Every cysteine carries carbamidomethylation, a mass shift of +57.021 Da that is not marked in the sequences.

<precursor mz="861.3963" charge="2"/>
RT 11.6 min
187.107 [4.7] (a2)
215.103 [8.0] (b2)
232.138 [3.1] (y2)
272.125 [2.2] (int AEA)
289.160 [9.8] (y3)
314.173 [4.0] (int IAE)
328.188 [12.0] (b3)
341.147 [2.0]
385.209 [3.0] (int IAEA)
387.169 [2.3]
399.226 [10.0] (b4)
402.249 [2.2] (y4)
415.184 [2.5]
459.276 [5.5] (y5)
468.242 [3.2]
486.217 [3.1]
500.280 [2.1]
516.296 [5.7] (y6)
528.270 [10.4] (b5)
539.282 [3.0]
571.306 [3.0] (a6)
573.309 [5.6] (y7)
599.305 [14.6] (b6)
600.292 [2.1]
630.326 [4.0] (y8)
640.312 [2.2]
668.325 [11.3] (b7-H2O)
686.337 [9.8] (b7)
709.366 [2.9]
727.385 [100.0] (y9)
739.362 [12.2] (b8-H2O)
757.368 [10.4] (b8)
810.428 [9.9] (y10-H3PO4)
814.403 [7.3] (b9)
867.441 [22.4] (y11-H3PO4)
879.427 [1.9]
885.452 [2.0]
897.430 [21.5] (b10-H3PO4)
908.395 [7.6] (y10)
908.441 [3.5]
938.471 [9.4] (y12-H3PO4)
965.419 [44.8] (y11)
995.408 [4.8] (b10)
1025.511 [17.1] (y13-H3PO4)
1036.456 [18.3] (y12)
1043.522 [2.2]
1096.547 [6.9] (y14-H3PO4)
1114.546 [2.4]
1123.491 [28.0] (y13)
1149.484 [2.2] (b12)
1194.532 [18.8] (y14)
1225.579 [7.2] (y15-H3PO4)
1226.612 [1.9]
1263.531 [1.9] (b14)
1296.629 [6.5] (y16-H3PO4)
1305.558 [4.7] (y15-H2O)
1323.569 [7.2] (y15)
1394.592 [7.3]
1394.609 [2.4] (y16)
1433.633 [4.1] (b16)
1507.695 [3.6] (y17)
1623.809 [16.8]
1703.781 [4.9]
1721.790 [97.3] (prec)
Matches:
* DVIAEASAGT(ph)PGGGGLGGR - very strong, 99%
Monoisotopic mass: 1720.7781 Da
Precursor mass error: -0.1 ppm
Share of listed intensity explained: 90%
Bonds covered: 16 of 18
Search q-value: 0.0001
Residues whose order the peaks leave open: D1-V2, G18-R19

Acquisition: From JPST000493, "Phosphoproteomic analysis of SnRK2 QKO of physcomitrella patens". Experimental condition: organism: Physcomitrella patens. Proteolysis was carried out with trypsin. The instrument in this experiment was TripleTOF 5600.